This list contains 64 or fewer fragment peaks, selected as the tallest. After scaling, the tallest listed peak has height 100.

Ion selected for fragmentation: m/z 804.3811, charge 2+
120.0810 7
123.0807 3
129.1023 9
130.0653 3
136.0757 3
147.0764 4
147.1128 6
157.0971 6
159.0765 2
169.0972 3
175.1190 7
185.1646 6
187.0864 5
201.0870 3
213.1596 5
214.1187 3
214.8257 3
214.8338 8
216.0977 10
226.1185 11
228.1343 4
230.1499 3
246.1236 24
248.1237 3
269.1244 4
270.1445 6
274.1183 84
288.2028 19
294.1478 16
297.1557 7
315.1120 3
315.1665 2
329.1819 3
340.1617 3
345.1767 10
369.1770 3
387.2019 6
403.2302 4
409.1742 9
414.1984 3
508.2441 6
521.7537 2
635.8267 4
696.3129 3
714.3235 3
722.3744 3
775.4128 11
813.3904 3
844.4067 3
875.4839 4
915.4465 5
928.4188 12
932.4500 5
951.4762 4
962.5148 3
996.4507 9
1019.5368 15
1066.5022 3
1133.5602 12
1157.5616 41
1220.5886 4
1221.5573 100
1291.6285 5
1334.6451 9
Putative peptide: SWLPQNC[+57.0215]TLVDM[+15.9949]K
Probability correct: 99%
Theoretical neutral mass: 1606.7483 Da | Intensity explained: 62% | Backbone bonds with an ion: 8 of 12 | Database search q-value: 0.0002 | Species: Homo sapiens
Annotation: {"y10": 1221.5573, "b2": 274.1183, "y10-CH4SO": 1157.5616, "a2": 246.1236, "y2": 294.1478, "internal PQ": 226.1185, "y3-CH4SO": 345.1767, "y11": 1334.6451, "y3": 409.1742, "y1-H2O": 129.1023, "y8": 996.4507, "y1": 147.1128, "b3": 387.2019, "y4": 508.2441, "internal LV-CO": 185.1646, "internal LV": 213.1596, "y8-CH4SO": 932.4500, "internal PQN": 340.1617, "y2-CH4SO": 230.1499, "internal PQNC[+57.0215]TL": 714.3235, "y6": 722.3744}

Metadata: The biological material was derived from Homo sapiens. Sample conditions: strain: U2OS; material: cell lysate pull-down (bound fraction); extract: nanotrap immunoprecipitation. Protease used: trypsin. Measurements were performed with Q Exactive HF as the instrument. Charge deconvolution was applied to those fragments whose charge was readable.